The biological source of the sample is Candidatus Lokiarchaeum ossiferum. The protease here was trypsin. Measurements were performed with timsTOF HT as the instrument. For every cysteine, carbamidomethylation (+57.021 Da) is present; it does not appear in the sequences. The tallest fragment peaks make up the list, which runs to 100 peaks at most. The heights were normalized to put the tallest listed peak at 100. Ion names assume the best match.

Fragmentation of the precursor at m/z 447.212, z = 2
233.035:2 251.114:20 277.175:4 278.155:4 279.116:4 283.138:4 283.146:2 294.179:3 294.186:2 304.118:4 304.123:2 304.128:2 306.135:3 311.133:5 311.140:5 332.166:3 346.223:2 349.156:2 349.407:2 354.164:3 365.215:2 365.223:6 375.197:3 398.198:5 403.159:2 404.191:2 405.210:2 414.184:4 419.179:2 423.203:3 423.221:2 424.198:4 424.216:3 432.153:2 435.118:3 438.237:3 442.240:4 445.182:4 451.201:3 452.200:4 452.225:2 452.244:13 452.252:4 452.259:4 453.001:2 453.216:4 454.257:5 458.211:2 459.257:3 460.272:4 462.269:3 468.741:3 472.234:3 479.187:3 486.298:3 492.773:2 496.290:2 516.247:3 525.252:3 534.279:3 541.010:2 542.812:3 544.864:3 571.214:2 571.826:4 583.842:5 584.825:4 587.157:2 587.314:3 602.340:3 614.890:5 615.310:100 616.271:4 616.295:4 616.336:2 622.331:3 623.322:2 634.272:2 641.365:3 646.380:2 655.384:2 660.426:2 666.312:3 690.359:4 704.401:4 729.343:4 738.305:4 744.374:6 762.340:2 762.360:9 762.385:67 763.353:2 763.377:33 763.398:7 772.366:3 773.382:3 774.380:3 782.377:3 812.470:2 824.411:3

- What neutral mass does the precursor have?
  892.409 Da, obtained as 2 × (m/z − 1.00728).

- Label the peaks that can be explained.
  294.179  y2 +FK
365.215  y3 +A
452.252  y4 +S
615.310  y5 +Y
762.385  y6 +F
279.116  b2 +MF
744.374  y6-H2O
414.184  a3

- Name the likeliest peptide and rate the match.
  1. MFYSAFK (confidence 95%)

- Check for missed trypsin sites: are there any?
  The peptide contains none.

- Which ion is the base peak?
  For m/z 615.310, the assignment is y5: the last 5 residues (YSAFK), charge 1+.

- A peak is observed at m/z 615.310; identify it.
  mz=615.310; ion=y5; description=the last 5 residues (YSAFK), charge 1+

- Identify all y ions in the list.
  y2, y3, y4, y5 and y6.